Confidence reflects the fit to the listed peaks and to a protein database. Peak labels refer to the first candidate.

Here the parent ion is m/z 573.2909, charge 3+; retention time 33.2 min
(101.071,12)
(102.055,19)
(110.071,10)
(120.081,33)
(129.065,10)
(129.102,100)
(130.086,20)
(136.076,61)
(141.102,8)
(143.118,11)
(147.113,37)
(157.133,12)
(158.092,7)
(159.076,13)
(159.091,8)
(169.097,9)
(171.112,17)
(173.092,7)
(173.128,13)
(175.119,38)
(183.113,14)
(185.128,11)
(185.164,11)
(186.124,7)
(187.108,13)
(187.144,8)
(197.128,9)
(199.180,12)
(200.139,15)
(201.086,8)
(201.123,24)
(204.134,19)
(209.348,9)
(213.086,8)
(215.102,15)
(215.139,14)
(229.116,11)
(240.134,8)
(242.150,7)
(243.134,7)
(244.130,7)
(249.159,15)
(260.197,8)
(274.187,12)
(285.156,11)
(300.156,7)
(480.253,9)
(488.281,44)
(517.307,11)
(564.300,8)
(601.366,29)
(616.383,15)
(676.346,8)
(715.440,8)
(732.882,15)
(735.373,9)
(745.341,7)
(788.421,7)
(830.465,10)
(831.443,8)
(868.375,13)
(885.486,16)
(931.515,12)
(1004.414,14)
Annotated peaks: 102.06 -> imm(E), 129.10 -> y1-H2O, 130.09 -> y1-NH3, 147.11 -> y1, 183.11 -> b2-NH3, 186.12 -> y2-H2O, 187.11 -> y2-NH3, 200.14 -> b2, 204.13 -> y2, 244.13 -> b5^2, 285.16 -> int IGN, 488.28 -> y5, 601.37 -> y6, 745.34 -> b7, 1004.41 -> b10
Ranked matches: {"AKESAEEGSDLIGNIGK": "99%"}
Modified residues: none
Theoretical neutral mass: 1716.8530 Da
Precursor mass error: -1.2 ppm
Intensity explained: 37%
Cleavages seen: 8 of 16
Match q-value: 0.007
Measured neutral mass: 1716.851 Da

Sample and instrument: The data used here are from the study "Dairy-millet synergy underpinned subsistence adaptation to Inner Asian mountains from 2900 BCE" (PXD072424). The protein sample was treated with trypsin for digestion. The experiment used Q Exactive HF as its mass spectrometer.